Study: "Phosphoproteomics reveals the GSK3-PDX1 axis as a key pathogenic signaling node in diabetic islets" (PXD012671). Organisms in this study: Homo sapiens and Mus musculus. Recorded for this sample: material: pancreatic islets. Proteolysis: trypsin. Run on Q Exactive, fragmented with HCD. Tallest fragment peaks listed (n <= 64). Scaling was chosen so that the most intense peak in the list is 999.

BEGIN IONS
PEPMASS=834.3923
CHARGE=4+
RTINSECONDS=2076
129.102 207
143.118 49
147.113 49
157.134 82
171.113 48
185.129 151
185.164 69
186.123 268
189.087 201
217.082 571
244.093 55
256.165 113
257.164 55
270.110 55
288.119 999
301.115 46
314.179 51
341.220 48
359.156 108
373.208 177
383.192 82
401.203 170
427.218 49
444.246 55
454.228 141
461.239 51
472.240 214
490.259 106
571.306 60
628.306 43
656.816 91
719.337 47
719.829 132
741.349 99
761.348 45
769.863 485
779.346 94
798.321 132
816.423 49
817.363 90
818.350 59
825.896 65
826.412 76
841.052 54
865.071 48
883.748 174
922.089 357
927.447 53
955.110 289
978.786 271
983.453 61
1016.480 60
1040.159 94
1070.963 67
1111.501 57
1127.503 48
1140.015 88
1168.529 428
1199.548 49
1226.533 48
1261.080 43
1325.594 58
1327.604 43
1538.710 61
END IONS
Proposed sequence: SEALAVDGAGKPGAEEAQDPEGKGEQEH[+57.0215]SQQK (30%)
Precursor neutral mass: 3333.540 Da
Peaks accounted for: y1-H2O = 129.102 | AV-CO internal = 143.118 | y1 = 147.113 | AL-CO internal = 157.134 | AV internal = 171.113 | AL internal = 185.129 | GK internal = 186.123 | a2 = 189.087 | b2 = 217.082 | QD internal = 244.093 | ALA internal = 256.165 | b3-H2O = 270.110 | b3 = 288.119 | DGAG internal = 301.115 | GAGK internal = 314.179 | a4 = 373.208 | b4-H2O = 383.192 | b4 = 401.203 | a5 = 444.246 | b5-H2O = 454.228 | b5 = 472.240 | y4 = 490.259 | b6 = 571.306 | y10 2+ = 628.306 | y11 2+ = 656.816 | y13-NH3 2+ = 761.348 | y13 2+ = 769.863 | y21 3+ = 779.346 | y23 3+ = 841.052 | y25 3+ = 883.748 | y26 3+ = 922.089 | y27 3+ = 955.110 | y28 3+ = 978.786 | y29 3+ = 1016.480 | y30 3+ = 1040.159 | y9 = 1127.503 | y21 2+ = 1168.529 | y23 2+ = 1261.080 | y13 = 1538.710